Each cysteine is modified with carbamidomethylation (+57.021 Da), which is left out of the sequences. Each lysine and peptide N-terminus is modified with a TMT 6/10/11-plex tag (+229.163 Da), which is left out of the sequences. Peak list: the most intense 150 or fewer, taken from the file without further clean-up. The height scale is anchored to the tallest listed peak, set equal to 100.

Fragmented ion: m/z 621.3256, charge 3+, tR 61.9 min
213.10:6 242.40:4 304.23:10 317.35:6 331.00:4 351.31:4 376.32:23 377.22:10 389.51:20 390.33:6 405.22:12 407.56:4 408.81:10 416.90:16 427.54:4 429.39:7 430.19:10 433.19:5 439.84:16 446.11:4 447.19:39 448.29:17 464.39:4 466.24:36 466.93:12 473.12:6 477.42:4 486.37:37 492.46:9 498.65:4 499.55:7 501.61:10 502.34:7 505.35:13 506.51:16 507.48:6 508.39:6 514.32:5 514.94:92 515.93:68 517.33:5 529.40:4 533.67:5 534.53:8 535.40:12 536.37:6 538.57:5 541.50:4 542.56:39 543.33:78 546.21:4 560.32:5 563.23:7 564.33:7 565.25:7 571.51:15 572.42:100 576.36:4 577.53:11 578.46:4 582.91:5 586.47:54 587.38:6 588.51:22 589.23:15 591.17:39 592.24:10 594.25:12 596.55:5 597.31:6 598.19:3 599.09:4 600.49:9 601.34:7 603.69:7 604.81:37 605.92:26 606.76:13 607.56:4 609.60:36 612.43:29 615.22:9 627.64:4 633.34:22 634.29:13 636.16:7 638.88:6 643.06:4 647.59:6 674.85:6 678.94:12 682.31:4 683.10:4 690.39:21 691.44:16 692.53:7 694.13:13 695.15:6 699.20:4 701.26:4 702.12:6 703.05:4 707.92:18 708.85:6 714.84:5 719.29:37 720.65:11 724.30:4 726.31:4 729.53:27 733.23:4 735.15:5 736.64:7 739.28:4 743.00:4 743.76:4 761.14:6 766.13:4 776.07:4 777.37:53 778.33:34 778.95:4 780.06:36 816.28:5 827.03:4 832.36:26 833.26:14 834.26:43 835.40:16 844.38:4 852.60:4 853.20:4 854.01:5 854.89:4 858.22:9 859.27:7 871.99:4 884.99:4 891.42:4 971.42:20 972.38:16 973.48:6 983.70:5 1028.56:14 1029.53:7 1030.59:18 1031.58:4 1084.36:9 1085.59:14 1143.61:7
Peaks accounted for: 405.22 [y3 +TER] | 591.17 [y4 +W] | 832.36 [y6 +LQ] | 1028.56 [y8 +PV] | 514.94 [y8²⁺] | 834.26 [b6] | 1030.59 [b8 +PV] | 729.53 [b11²⁺ +LQW] | 780.06 [b12²⁺ +T] | 816.28 [b6-H2O] | 594.25 [a4] | 466.24 [y7²⁺ or b7²⁺] | 572.42 [b9²⁺ or y9²⁺] | 719.29 [y5 or b5] | 615.22 [prec-H2O³⁺] | 592.24 [y4 M+1] | 833.26 [y6 M+1] | 835.40 [b6 M+1] | 1029.53 [y8 M+1] | 1031.58 [b8 M+1]
First choice: FSASPDPVLQWTER
Reliability: 0.99
Lower-ranked matches: none close
Precursor error: -1.3 ppm
Explained intensity: 28%
Bond coverage: 5 of 13
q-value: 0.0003
Source protein: F-box only protein 17 (FBXO17, Q96EF6)
Residues: 214-227
Observed mass: 1860.955 Da

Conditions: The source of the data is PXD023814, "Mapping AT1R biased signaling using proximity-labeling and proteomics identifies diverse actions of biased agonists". The specimen is from Homo sapiens. enzyme=trypsin. The fragments were produced by CID. Fragment masses are of low resolution, good to about 0.5 m/z.